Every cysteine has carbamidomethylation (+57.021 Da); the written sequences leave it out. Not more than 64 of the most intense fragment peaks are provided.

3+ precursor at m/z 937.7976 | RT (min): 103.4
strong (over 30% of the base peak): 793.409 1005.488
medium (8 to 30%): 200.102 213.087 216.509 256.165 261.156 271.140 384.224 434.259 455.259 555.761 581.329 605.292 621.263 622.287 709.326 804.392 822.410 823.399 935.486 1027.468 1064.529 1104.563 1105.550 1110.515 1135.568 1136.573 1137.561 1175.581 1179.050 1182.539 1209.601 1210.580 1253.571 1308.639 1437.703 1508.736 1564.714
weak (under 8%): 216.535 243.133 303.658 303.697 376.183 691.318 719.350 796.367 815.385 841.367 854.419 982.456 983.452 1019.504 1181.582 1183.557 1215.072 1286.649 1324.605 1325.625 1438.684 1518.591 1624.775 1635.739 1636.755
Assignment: ALAQAGFDSVQVVEAQAVPDPDFSTVK with a sodium ion in place of a proton (+21.982 Da) (unlocalised)
Estimated confidence: strong
Labelled peaks:
ion	m/z
int AQ	200.102
int PD	213.087
b3	256.165
int AQA	271.140
b4	384.224
y4	434.259
b5	455.259
y5	581.329
y7	793.409
b8	796.367
b10	982.456
b10 isotope	983.452
y9	1005.488
y10	1104.563
b11	1110.515
y11	1175.581
y22++	1179.050
b12	1209.601
y12-NH3	1286.649
b13	1308.639
b14	1437.703
b15	1508.736

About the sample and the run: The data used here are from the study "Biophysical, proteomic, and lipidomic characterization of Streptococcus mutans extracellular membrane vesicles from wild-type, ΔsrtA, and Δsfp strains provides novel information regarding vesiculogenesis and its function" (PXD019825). Species of origin: Streptococcus mutans serotype C. Sample details: material: cytoplasmic membrane; medium: Terleckyj defined medium; genotype: wild type. Digestion: trypsin. MS/MS acquired on Q Exactive HF.